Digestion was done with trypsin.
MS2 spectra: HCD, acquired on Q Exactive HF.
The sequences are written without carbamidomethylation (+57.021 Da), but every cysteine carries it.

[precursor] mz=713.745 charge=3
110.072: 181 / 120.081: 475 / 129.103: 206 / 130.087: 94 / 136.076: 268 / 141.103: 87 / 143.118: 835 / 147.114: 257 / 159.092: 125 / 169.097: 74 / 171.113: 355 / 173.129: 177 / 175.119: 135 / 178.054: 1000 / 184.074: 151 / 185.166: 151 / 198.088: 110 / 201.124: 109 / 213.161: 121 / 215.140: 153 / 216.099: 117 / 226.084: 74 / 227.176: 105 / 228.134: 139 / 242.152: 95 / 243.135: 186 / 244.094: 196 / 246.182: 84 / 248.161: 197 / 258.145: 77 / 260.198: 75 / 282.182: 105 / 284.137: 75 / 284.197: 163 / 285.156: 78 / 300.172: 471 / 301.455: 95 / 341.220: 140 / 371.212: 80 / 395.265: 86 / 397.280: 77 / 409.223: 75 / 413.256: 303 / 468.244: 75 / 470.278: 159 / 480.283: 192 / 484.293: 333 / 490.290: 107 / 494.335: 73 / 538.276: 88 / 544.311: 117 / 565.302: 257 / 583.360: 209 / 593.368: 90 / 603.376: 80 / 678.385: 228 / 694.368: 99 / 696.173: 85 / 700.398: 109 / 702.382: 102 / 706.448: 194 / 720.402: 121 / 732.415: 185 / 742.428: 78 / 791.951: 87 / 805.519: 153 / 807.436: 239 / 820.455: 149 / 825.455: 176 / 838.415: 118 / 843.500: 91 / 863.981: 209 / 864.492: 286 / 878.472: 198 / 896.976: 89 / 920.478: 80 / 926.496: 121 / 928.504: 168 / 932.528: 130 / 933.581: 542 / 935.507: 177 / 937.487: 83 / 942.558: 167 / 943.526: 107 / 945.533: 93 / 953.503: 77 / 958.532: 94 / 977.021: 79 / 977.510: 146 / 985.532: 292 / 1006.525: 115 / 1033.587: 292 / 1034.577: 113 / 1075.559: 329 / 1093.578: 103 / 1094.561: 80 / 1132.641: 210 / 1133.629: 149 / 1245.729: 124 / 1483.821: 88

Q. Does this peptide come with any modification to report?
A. No reportable modification.

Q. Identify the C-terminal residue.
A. K (lysine).

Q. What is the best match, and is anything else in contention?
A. VINHETIAGASIGAVIIYAVK, 99%

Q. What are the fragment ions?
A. 147.114 is y1, 246.182 is y2, 480.283 is y4, 593.368 is y5, 706.448 is y6, 805.519 is y7, 933.581 is y9, 213.161 is b2, 807.436 is b7, 878.472 is b8, 935.507 is b9, 468.244 is b9 2+, 1006.525 is b10, 1093.578 is b11, 129.103 is y1-H2O, 130.087 is y1-NH3, 1075.559 is b11-H2O, 538.276 is b11-H2O 2+, 185.166 is a2, 198.088 is internal GAS-H2O, 216.099 is internal GAS, 228.134 is internal GAV, 242.152 is internal IAG, 258.145 is internal SIG, 284.197 is internal AVI, 341.220 is internal IGAV, 397.280 is internal AVII, 110.072 is immonium H, 136.076 is immonium Y

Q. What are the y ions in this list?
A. y1, y2, y4, y5, y6, y7 and y9.